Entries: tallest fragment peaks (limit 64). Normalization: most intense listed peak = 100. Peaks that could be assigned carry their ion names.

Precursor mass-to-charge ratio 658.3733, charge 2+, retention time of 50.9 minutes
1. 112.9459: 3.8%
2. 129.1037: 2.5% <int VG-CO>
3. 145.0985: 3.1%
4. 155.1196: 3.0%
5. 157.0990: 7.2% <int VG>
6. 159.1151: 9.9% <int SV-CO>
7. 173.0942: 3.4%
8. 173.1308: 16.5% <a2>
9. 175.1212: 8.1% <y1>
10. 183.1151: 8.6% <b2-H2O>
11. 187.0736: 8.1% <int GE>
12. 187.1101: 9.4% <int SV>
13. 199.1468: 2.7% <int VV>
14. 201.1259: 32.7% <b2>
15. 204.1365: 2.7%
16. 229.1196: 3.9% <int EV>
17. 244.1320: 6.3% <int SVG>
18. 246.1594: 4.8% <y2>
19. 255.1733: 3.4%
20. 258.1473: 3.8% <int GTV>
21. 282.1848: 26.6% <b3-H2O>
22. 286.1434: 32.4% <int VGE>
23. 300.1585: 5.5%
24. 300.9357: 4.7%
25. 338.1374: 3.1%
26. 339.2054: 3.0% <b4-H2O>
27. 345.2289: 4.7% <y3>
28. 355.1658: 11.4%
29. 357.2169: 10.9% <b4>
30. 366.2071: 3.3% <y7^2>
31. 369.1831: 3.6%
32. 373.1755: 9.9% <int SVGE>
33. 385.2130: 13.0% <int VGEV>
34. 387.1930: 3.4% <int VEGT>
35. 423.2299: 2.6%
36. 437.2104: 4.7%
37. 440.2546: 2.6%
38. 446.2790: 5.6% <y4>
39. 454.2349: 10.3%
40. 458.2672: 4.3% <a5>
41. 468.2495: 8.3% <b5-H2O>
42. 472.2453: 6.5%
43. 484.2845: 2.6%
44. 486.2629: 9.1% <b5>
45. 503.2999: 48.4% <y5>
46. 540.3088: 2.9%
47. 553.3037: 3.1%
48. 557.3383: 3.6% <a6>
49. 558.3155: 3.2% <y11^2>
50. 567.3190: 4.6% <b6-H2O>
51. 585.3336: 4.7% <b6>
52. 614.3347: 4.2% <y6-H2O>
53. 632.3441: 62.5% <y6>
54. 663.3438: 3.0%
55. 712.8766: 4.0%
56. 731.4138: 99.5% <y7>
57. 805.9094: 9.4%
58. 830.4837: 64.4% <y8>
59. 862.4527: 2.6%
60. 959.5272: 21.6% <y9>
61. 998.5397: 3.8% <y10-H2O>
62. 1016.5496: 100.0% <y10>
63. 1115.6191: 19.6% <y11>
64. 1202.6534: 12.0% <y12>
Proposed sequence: LSVGEVVEGTVAR
Est. probability: 99%
Monoisotopic mass: 1314.7143 Da
Precursor error: +13.5 ppm
Intensity explained: 87%
Cleavages seen: 12 of 12
Organism: Leuconostoc gelidum
Neutral mass: 1314.732 Da

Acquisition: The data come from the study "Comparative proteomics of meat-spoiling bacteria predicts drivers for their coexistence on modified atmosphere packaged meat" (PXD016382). Experimental condition: material: bacterial cells; medium: meat simulation medium; time: exponential growth phase. Proteins were digested with trypsin. Which instrument and fragmentation? Q Exactive HF-X and HCD.